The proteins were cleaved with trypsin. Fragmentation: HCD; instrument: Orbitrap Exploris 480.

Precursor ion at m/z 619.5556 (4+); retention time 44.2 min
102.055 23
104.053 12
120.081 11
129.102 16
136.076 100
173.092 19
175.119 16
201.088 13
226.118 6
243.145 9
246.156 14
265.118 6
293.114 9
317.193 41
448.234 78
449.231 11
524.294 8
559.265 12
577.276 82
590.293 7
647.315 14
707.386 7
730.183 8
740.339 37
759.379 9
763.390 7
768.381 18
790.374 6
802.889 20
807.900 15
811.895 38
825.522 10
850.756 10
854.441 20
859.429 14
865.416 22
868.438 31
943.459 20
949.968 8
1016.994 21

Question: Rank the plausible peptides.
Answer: AENKFGVDFERIESLYEMAAR, probability 99%

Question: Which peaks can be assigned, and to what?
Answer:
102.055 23 E immonium
104.053 12 M immonium
120.081 11 F immonium
129.102 16 ?
136.076 100 Y immonium
173.092 19 a_2
175.119 16 y_1
201.088 13 b_2
226.118 6 ?
243.145 9 internal NK
246.156 14 y_2
265.118 6 internal YE-28
293.114 9 internal YE
317.193 41 y_3
448.234 78 y_4
449.231 11 ?
524.294 8 ?
559.265 12 y_5-18
577.276 82 y_5
590.293 7 b_5
647.315 14 b_6
707.386 7 ?
730.183 8 ?
740.339 37 y_6
759.379 9 b_13-18^2
763.390 7 ?
768.381 18 b_13^2
790.374 6 ?
802.889 20 b_14-18^2
807.900 15 y_13^2
811.895 38 b_14^2
825.522 10 ?
850.756 10 ?
854.441 20 ?
859.429 14 b_15-18^2
865.416 22 y_14^2
868.438 31 b_15^2
943.459 20 y_16^2
949.968 8 b_16^2
1016.994 21 y_17^2

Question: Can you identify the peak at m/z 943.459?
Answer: The identity of the m/z 943.459 peak is y_16^2: the last 16 residues (GVDFERIESLYEMAAR), charge 2+.